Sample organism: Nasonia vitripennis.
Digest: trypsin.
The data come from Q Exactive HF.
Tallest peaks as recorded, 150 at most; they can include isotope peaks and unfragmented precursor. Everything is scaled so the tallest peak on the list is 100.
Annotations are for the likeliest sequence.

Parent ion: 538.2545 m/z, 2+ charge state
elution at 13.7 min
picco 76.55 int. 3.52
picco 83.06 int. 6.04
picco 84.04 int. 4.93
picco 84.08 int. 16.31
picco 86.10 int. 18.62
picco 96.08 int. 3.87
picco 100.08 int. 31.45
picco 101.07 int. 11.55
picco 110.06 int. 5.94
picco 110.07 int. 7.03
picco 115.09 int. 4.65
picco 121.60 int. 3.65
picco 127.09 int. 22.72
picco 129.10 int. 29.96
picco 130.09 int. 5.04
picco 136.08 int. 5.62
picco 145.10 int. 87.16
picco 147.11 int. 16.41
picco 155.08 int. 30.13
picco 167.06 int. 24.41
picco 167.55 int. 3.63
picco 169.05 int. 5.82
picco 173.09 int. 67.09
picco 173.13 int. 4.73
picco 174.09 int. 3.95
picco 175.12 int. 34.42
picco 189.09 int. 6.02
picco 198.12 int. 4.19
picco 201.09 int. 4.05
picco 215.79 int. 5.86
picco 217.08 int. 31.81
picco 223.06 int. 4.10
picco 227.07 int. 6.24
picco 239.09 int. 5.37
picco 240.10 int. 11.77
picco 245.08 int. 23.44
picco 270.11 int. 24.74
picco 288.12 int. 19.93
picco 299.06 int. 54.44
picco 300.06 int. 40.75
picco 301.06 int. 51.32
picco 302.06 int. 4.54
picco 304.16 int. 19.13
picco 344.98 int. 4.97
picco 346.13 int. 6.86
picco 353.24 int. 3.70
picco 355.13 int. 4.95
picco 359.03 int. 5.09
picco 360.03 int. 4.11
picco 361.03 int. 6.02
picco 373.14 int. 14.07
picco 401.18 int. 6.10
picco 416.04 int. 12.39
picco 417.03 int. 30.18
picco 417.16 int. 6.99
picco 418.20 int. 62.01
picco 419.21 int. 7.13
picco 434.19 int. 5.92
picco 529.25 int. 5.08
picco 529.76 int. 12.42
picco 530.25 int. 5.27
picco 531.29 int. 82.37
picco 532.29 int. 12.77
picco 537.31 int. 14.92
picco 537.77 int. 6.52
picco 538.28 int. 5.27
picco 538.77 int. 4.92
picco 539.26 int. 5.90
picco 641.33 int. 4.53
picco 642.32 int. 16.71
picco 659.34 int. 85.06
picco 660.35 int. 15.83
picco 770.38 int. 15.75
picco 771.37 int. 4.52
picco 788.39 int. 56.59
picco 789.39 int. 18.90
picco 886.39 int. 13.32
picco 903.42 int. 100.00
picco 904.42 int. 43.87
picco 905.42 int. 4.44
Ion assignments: 175.12: y1 | 304.16: y2 | 418.20: y3 | 531.29: y4 | 659.34: y5 | 788.39: y6 | 903.42: y7 | 173.09: b2 | 288.12: b3 | 417.16: b4 | 401.18: y3-NH3 | 641.33: y5-H2O | 642.32: y5-NH3 | 770.38: y6-H2O | 771.37: y6-NH3 | 886.39: y7-NH3 | 155.08: b2-H2O | 270.11: b3-H2O | 145.10: a2 | 529.25: p-H2O(2+) | 189.09: internal TD-CO | 217.08: internal TD | 227.07: internal DE-H2O | 245.08: internal DE | 346.13: internal TDE | 355.13: internal DEQ-H2O | 373.14: internal DEQ | 84.04: Imm-E-H2O | 86.10: Imm-L/I | 101.07: Imm-Q | 174.09: b2+i | 419.21: y3+i | 532.29: y4+i | 660.35: y5+i | 789.39: y6+i | 904.42: y7+i | 905.42: y7+2i
Candidates, best first:
1. ATDEQINER [confident, 99%]
Formula: C42H70N14O19; Error: +0.3 ppm; Explained intensity: 65%; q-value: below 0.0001; Residues whose order the peaks leave open: A1-T2